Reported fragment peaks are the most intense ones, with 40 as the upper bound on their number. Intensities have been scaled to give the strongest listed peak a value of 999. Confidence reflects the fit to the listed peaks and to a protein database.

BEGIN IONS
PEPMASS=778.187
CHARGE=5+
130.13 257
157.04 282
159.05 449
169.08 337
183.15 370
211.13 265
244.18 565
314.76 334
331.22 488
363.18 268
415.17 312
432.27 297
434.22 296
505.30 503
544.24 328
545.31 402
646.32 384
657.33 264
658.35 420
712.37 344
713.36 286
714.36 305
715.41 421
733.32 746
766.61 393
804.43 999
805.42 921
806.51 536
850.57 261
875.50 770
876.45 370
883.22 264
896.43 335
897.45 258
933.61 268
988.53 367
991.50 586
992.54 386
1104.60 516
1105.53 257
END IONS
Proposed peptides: none found
Neutral mass: 3885.899 Da

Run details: The sample analysed here came from Mus musculus. The data come from Orbitrap Fusion Lumos. Expect fragment mass errors of up to 0.5 m/z.